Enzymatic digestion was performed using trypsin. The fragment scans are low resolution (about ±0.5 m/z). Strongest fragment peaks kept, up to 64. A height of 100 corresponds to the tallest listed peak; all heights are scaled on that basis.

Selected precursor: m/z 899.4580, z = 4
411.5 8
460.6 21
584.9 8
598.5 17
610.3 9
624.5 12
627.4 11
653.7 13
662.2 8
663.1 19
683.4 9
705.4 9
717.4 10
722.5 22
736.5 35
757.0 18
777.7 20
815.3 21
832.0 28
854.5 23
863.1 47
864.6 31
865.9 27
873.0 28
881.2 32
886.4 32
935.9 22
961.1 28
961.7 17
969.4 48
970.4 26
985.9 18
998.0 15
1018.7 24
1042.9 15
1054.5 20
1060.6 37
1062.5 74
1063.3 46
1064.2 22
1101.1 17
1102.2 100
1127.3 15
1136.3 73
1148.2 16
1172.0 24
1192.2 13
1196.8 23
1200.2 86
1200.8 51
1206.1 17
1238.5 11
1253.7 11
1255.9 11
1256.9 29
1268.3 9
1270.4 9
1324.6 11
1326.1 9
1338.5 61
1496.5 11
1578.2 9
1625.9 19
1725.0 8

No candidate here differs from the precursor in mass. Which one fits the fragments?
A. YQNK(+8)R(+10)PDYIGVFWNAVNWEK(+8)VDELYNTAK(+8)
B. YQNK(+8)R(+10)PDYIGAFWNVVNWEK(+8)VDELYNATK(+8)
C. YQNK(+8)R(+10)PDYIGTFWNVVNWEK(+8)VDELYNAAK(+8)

B; YQNK(+8)R(+10)PDYIGAFWNVVNWEK(+8)VDELYNATK(+8).

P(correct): 0.99
Assigned peaks: 627.4 is b10^2; 663.1 is b11^2; 717.4 is y6; 736.5 is b12^2; 863.1 is y14^2; 886.4 is b14^2; 935.9 is b15^2; 961.7 is y8; 969.4 is y16^2; 985.9 is b16^2; 1018.7 is y25^3; 1042.9 is b17^2; 1060.6 is y9; 1062.5 is y17^2; 1102.2 is y27^3; 1136.3 is y18^2; 1172.0 is y19^2; 1196.8 is y10 or b9; 1200.2 is b19^2 or y20^2; 1253.7 is b10; 1256.9 is y21^2; 1268.3 is b20^2; 1324.6 is b11; 1338.5 is y22^2; 1496.5 is b24^2; 1578.2 is b25^2; 1625.9 is y13; 1725.0 is y14